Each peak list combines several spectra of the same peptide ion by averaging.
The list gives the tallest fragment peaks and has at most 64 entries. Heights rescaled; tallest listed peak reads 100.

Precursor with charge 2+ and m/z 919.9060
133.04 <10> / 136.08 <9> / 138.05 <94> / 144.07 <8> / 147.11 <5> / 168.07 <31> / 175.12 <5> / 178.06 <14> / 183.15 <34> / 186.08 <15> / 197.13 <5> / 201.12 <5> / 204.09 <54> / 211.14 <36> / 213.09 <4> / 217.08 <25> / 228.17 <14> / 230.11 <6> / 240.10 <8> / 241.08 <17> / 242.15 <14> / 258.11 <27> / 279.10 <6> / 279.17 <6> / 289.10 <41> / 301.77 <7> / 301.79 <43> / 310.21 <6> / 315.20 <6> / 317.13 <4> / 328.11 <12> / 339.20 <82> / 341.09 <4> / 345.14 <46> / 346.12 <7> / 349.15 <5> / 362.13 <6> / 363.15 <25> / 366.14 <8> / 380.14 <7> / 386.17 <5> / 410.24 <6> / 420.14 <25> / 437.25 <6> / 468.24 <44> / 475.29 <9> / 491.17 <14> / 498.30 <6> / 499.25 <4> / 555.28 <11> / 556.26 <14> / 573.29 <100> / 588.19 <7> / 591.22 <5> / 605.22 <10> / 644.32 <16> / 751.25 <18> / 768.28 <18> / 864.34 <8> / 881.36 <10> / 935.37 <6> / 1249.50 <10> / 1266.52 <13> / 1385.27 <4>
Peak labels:
363.15 y(3) +QES
573.29 y(5) +PL
644.32 y(6) +A
289.10 b(2) +C[Carbamidomethyl]Q
420.14 b(3) +M
491.17 b(4) +A
605.22 b(5) +N
768.28 b(6) +Y
881.36 b(7) +L
1266.52 b(11)
217.08 y(2)-H2O
345.14 y(3)-H2O
346.12 y(3)-NH3
555.28 y(5)-H2O
556.26 y(5)-NH3
588.19 b(5)-NH3
751.25 b(6)-NH3
864.34 b(7)-NH3
935.37 b(8)-NH3
1249.50 b(11)-NH3
133.04 a(1)
317.13 internal MAN
339.20 internal PLQ
349.15 internal ANY
386.17 internal AENA
410.24 internal APLQ
468.24 internal PLQE
136.08 Imm-Y
Assignment: C[Carbamidomethyl]QMANYLAENAPLQES (prob. 0.99)
Chemical formula: C76H119N21O28S2
Share of listed intensity explained: 52%
Bonds covered: 9 of 15
Species: Escherichia coli
Order not fixed by the main ion series: C1-Q2, A8-N10, P12-L13, Q14-S16

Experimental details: Source species: Escherichia coli. Frag. method: HCD.